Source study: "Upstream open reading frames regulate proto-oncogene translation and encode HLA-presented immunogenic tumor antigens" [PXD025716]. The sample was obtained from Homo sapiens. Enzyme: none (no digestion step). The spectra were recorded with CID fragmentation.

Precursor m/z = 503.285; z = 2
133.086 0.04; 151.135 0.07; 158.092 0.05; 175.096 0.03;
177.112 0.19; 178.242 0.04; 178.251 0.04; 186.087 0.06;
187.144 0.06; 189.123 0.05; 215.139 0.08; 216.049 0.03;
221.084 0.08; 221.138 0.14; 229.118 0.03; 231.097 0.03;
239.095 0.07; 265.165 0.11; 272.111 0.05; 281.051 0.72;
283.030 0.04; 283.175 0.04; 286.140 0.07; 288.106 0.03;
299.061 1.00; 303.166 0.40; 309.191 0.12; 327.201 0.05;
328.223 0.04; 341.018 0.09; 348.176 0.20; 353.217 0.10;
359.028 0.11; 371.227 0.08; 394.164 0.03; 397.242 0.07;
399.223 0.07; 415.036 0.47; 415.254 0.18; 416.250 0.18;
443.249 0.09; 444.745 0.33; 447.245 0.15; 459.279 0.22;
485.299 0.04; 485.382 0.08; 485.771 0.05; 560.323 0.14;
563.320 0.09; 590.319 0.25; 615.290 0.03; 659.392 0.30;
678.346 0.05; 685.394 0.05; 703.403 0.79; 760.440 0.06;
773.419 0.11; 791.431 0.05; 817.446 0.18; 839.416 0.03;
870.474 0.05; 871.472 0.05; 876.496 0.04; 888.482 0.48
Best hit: TLLDFINAV
How sure: 99%
Mods: none
Chemical formula: C47H76N10O14
Matched intensity: 37%
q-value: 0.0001
Taxon: Homo sapiens
Labelled peaks:
187.144	a2
189.123	y2
215.139	b2
286.140	y3-NH3
303.166	y3
328.223	b3
399.223	y4-NH3
415.254	a4
416.250	y4
443.249	b4
563.320	y5
590.319	b5
678.346	y6
685.394	b6-H2O
703.403	b6
773.419	y7-H2O
791.431	y7
817.446	b7
870.474	b8-H2O
871.472	b8-H2O M+1
888.482	b8